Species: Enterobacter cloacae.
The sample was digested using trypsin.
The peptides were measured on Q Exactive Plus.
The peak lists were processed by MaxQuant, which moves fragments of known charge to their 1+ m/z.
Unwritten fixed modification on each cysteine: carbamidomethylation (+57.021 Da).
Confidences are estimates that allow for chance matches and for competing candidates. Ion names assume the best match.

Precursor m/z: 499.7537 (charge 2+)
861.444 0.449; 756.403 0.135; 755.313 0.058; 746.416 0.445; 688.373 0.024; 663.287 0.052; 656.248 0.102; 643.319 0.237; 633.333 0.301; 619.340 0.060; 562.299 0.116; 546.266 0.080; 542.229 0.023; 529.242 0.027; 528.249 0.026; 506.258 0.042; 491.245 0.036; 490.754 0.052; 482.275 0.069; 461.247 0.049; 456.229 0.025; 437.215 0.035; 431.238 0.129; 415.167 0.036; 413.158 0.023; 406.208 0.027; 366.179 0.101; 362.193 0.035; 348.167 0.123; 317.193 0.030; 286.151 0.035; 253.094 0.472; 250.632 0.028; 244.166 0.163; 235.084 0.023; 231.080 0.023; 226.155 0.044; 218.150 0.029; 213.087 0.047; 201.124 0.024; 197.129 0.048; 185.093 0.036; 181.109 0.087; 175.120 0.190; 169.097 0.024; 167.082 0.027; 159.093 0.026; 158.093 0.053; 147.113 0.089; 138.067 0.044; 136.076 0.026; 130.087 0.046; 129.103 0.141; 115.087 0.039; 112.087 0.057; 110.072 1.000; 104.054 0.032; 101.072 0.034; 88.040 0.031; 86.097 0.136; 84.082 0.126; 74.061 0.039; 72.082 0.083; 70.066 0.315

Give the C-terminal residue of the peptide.
It is arginine (R).

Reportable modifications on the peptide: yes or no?
None to report.

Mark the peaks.
T immonium at 74.061; L/I immonium at 86.097; D immonium at 88.040; H immonium at 110.072; R-NH3 immonium at 112.087; y1-NH3 at 158.093; y1 at 175.120; b2-H2O at 235.084; b2 at 253.094; b3-H2O at 348.167; b3 at 366.179; b4 at 437.215; y5 at 461.247; p-H2O(2+) at 490.754; p-NH3(2+) at 491.245; y6 at 562.299; y7 at 633.333; y8 at 746.416; y9 at 861.444

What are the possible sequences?
HDIATGATGR
ID confidence: 99%

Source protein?
Glycerol-3-phosphate dehydrogenase (DA103_17535, A0A2T4XWP0), residues 40 to 49; it is shared, with other genes numbering 6.

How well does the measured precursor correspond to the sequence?
Theoretical m/z 499.7543; mass error -1.3 ppm.

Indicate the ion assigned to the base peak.
It is H immonium at m/z 110.072: the immonium ion of histidine.

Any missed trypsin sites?
Missed cleavages: none.